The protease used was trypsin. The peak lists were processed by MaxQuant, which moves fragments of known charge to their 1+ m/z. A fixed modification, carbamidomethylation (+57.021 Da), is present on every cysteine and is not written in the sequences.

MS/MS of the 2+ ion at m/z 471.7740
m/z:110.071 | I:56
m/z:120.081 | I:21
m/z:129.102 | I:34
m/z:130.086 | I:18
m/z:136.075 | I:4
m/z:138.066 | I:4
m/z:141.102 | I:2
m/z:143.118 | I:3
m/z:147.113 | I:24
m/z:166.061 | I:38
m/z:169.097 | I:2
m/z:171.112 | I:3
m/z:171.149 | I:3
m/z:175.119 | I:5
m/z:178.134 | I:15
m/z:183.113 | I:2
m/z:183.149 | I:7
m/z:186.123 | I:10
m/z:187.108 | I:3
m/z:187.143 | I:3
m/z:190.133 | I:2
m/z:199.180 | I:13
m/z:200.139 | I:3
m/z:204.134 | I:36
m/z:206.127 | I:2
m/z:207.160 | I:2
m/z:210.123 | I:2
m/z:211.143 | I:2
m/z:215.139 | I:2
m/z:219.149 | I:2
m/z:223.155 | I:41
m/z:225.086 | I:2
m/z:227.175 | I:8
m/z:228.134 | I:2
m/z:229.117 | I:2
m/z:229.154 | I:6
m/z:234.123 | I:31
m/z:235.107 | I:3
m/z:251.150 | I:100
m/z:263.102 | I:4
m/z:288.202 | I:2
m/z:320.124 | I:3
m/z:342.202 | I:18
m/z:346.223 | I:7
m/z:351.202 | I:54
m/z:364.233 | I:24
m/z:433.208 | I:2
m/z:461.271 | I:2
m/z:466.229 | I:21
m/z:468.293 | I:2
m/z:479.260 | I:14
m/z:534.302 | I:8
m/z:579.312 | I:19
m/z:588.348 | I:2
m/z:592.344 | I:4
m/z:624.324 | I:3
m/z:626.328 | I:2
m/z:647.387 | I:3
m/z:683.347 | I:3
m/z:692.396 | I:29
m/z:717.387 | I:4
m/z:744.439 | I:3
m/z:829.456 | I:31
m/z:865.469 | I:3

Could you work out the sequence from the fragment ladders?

A neutral mass of 941.533 Da follows from the precursor at m/z 471.7740 with charge 2+.

y series (read from the C-terminus; start 19.018, water plus a proton):
y1 147.113: +128.095 = K
y2 204.134: +57.021 = G
y3 351.202: +147.068 = F
y4 466.229: +115.027 = D
y5 579.312: +113.083 = L/I
y6 692.396: +113.084 = L/I
y7 829.456: +137.060 = H
Last y -> MH+ (whole peptide): 113.08 = L/I

Stepping through the b ions from the N-terminus, beginning from a proton (1.007):
b2 251.150: +250.143 = a gap that could be H + L/I
b3 364.233: +113.083 = L/I
b5 592.344: +228.111 = a gap that could be D + L/I, or E + V, or M + P
(MH+ - H2O) less the final b ion: 332.19 = an unassigned stretch

Spectrum assigned to LHLIDFGK (calc. 941.533 Da). Caveat: nothing in these steps tells L from I.

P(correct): 99%
Peak assignments: 147.11 -> y1, 204.13 -> y2, 351.20 -> y3, 466.23 -> y4, 579.31 -> y5, 692.40 -> y6, 829.46 -> y7, 251.15 -> b2, 364.23 -> b3, 592.34 -> b5, 129.10 -> y1-H2O, 130.09 -> y1-NH3, 186.12 -> y2-H2O, 187.11 -> y2-NH3, 346.22 -> b3-H2O, 223.16 -> a2, 199.18 -> internal LI-CO, 227.18 -> internal LI, 229.12 -> internal ID, 235.11 -> internal DF-CO, 263.10 -> internal DF, 320.12 -> internal DFG, 342.20 -> internal LID, 433.21 -> internal IDFG, 479.26 -> internal HLID, 110.07 -> imm. H, 120.08 -> imm. F